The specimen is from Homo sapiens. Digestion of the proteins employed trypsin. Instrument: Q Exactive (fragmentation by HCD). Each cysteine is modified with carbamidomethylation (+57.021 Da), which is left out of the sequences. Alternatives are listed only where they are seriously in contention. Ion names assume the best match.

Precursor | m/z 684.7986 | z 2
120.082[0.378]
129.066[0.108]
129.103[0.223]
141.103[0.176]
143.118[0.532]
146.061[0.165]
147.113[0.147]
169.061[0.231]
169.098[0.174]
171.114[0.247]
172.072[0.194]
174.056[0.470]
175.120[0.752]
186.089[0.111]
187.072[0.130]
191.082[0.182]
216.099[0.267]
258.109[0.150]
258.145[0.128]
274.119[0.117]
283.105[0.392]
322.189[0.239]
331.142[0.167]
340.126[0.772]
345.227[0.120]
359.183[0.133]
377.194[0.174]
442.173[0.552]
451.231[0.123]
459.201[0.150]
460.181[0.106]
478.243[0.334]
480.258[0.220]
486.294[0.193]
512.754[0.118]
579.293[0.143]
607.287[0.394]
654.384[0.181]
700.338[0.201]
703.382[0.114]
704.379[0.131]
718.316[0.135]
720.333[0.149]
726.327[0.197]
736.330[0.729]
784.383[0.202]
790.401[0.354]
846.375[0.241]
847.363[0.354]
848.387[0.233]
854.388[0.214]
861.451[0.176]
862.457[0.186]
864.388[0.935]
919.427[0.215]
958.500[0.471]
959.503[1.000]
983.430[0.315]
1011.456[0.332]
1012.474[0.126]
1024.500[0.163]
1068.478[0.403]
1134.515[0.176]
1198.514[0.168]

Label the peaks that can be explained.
{"120.082": "immonium F", "169.061": "b2-H2O", "175.120": "y1", "187.072": "b2", "283.105": "b3-H2O", "340.126": "b4-H2O", "359.183": "y2-H2O", "377.194": "y2", "478.243": "y3", "607.287": "y4", "718.316": "y5-H2O", "736.330": "y5", "846.375": "y6-H2O", "847.363": "y6-NH3", "864.388": "y6", "1011.456": "y7", "1068.478": "y8"}

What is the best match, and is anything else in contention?
EGNGFQEETW(ox)R 0.90